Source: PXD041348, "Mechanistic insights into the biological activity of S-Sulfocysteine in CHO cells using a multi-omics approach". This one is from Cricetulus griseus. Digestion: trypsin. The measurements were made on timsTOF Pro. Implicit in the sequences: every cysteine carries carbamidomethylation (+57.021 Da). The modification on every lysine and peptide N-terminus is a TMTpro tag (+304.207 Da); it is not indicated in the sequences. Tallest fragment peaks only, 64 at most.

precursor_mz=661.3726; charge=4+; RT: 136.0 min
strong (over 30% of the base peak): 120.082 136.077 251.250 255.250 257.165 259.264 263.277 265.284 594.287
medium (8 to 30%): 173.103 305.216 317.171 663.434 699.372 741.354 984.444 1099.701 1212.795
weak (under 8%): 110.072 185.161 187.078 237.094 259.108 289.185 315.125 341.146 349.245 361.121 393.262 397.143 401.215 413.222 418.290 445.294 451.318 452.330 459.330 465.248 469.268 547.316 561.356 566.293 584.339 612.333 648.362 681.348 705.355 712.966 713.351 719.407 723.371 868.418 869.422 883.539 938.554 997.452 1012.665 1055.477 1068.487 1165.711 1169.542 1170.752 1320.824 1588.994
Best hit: CEFQDAYVLLSEKK - firm, 99%
Molecular formula: C101[13C]21H195N21[15N]6O34S
Monoisotopic mass: 2641.4607 Da
Precursor mass error: +0.2 ppm
Matched intensity: 29%
Bonds covered: 12 of 13
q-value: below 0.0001
Order not fixed by the main ion series: E12-K13
What each peak is: {"immonium Y": 136.08, "b2": 594.29, "immonium F": 120.08, "y5": 1212.80, "y4": 1099.70, "b5": 984.44, "b3": 741.35, "whole tag": 305.22, "y6²⁺": 663.43, "b6": 1055.48, "b4": 869.42, "b1": 465.25, "y1": 451.32, "a3": 713.35, "a2": 566.29, "y7²⁺": 712.97, "y3": 1012.67}